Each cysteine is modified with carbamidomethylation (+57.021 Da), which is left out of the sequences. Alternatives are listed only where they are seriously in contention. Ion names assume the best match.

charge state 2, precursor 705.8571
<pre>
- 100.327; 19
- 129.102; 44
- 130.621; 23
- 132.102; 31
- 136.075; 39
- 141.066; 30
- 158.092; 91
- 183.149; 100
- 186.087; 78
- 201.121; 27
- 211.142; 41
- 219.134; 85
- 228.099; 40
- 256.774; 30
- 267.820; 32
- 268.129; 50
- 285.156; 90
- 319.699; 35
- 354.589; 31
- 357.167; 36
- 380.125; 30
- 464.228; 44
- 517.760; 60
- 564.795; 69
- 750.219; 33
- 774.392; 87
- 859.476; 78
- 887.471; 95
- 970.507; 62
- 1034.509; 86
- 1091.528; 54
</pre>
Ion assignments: y1 +L at 132.10, y2 +S at 219.13, b4 at 464.23, b7 +PVN at 774.39, b8 +L at 887.47, b9 +M[Oxidation] at 1034.51, b9++ at 517.76, b10 +G at 1091.53, y2-H2O at 201.12, b9-CH4SO at 970.51, a8 at 859.48, imm(Y) at 136.08
ID: YSGRPVNLM[Oxidation]GTSL
Match probability: 0.99
Calculated monoisotopic mass: 1409.6973 Da | Matched intensity: 45% | Bonds covered: 7 of 12 | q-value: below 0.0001 | Source protein: CDK5 regulatory subunit-associated protein 3 (CDK5RAP3, Q96JB5) | Protein positions: 494-506 | Species: Homo sapiens | Residues whose order the peaks leave open: Y1-R4, P5-N7

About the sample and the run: Derived from Homo sapiens. Recorded for this sample: strain: HEK293T; material: cell lysate immunoprecipitate; genotype: Flag-DCLK1 overexpression; extract: co-immunoprecipitation. enzyme=trypsin. Fragmentation was carried out by HCD, with Q Exactive Plus as the instrument.